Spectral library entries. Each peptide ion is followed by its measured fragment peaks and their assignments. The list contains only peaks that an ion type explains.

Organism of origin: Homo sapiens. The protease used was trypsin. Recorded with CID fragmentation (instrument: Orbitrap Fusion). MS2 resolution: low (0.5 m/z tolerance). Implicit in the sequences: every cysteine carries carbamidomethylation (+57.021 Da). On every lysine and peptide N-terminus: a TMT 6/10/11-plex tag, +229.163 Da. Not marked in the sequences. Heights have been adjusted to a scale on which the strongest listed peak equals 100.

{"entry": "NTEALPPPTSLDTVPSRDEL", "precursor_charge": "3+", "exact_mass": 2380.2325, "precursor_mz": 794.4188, "mz_values": [376.3,645.3,716.3,717.3,740.3,758.6,763.9,783.8,803.4,812.4,815.4,824.5,916.3,1003.4], "intensity_values": [5.4,4.8,64.7,12.5,5.6,100.0,8.8,9.2,11.1,54.7,6.1,67.9,5.4,10.2], "ann": ["y3","b4","y6","y6 isotope","b5-H2O","b5","y14^2+","b13^2+","y15-H2O^2+","y15^2+","y7","b14-H2O^2+","y8","b17^2+"]}
Match confidence: 0.99

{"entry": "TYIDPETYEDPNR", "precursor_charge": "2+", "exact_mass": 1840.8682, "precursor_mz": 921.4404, "mz_values": [331.3,369.2,386.2,387.2,494.2,501.3,579.4,607.3,704.3,722.3,723.4,894.3,912.3,948.5,1120.2,1121.3,1341.5,1342.6,1348.5,1438.6,1456.6,1457.7,1511.7], "intensity_values": [2.8,3.9,33.8,2.7,4.4,2.9,2.0,5.4,2.5,100.0,8.4,7.2,4.6,5.2,79.4,24.9,5.1,1.2,2.9,2.2,56.1,12.3,3.4], "ann": ["b1","y3-NH3","y3","y3 isotope","b2","y4","a3","b3","b4-H2O","b4","b4 isotope","y7","p-H2O^2+","b6","y9","y9 isotope","b9","b9 isotope","y11","b10-H2O","b10","b10 isotope","y12"]}
Match confidence: 0.99